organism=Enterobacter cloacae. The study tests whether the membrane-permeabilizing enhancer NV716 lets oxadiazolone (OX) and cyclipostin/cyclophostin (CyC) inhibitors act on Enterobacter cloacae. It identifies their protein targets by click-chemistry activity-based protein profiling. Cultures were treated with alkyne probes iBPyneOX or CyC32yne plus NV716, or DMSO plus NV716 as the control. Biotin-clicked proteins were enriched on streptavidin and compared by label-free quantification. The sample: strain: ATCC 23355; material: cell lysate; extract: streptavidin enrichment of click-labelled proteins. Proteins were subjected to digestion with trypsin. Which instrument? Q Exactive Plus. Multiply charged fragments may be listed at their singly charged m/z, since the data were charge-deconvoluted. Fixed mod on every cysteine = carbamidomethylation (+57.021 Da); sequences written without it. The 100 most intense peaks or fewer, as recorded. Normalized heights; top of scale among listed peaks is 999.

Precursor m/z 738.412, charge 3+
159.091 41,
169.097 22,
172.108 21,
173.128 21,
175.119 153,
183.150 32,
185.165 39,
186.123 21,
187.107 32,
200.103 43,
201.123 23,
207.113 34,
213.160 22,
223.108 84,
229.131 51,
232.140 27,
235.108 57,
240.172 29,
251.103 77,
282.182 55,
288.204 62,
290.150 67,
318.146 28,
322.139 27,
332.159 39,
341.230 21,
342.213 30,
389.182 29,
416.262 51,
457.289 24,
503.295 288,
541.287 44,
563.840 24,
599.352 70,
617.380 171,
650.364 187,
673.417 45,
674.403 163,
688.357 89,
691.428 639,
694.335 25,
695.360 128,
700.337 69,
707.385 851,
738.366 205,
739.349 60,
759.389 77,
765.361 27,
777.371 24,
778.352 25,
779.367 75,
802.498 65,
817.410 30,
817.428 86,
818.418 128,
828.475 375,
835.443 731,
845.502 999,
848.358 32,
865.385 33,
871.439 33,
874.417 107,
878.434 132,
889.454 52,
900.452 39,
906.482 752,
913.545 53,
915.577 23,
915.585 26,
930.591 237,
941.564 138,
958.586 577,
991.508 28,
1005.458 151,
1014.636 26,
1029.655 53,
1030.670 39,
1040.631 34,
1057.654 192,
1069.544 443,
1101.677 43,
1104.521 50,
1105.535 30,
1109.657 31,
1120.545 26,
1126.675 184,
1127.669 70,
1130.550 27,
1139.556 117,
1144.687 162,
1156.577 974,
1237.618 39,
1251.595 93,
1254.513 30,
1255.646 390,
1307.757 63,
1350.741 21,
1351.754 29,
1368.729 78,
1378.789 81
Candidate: RALYLGK[+43.0058]IVSYAQGFSQLR
Probability: 90%
Close rivals: none close
Mods: carbamylation on K7
Theoretical neutral mass: 2212.2117 Da
Share of listed intensity explained: 74%
Cleavages seen: 15 of 18
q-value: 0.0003
Measured neutral mass: 2212.214 Da
Order not fixed by the main ion series: R1-L3, Y4-L5
Interpreted peaks: 169.10 = internal-VS-H2O; 172.11 = internal-AQ-CO; 175.12 = y1; 185.17 = internal-IV-CO; 187.11 = internal-VS; 200.10 = internal-AQ; 207.11 = internal-YA-CO; 213.16 = internal-IV; 223.11 = internal-SY-CO; 229.13 = internal-GK[+43.0058]; 235.11 = internal-YA; 251.10 = internal-SY; 288.20 = y2; 322.14 = internal-SYA; 341.23 = b3; 342.21 = internal-LGK[+43.0058]; 416.26 = y3; 503.30 = y4; 563.84 = b10-H2O++; 617.38 = b5; 650.36 = y5; 674.40 = b6; 707.39 = y6; 817.43 = y7-H2O; 818.42 = y7-NH3; 828.48 = b7-NH3; 835.44 = y7; 845.50 = b7; 889.45 = y8-NH3; 906.48 = y8; 930.59 = a8; 941.56 = b8-NH3; 958.59 = b8; 1029.66 = a9; 1040.63 = b9-NH3; 1057.65 = b9; 1069.54 = y9; 1126.68 = b10-H2O; 1127.67 = b10-H2O iso1; 1139.56 = y10-NH3; 1144.69 = b10; 1156.58 = y10; 1255.65 = y11; 1307.76 = b11; 1368.73 = y12; 1378.79 = b12